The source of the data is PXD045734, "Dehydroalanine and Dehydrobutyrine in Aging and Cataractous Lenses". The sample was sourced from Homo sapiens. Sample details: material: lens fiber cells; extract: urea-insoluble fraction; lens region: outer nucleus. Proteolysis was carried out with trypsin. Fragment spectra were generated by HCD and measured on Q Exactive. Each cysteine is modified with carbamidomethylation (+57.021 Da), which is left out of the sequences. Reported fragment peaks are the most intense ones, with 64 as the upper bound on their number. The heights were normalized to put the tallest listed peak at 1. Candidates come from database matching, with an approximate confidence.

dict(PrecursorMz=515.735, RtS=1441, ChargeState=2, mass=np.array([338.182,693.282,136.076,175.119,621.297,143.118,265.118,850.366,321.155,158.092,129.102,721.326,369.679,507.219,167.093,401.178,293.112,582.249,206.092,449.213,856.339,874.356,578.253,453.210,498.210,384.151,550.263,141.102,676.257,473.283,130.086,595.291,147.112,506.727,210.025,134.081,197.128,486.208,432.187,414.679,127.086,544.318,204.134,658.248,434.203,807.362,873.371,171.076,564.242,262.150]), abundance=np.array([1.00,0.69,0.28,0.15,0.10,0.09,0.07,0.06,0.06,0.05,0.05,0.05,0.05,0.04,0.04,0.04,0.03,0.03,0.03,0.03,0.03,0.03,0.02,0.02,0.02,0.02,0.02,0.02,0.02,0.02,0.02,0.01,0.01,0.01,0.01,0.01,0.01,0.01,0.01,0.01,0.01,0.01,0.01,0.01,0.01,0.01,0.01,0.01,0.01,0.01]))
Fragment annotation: 175.119 -> y1 +R | 338.182 -> y2 +Y | 453.210 -> y3 +D | 582.249 -> y4 +E | 369.679 -> y5++ +R | 434.203 -> y6++ +E | 293.112 -> b2 +YE | 449.213 -> b3 +R | 578.253 -> b4 +E | 693.282 -> b5 +D | 856.339 -> b6 +Y | 158.092 -> y1-NH3 | 321.155 -> y2-NH3 | 564.242 -> y4-H2O | 721.326 -> y5-NH3 | 850.366 -> y6-NH3 | 432.187 -> b3-NH3 | 676.257 -> b5-NH3 | 265.118 -> a2 | 550.263 -> a4 | 506.727 -> precursor-H2O++ | 507.219 -> precursor-NH3++ | 401.178 -> int. RED | 136.076 -> immonium Y
Candidate: YEREDYR (prob. 0.99)
Elemental formula: C44H63N13O16 | Calculated monoisotopic mass: 1029.4516 Da | Bond coverage: 6 of 6 | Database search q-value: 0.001 | Protein's organism: Homo sapiens | Measured neutral mass: 1029.455 Da | Termini: one end was not made by the enzyme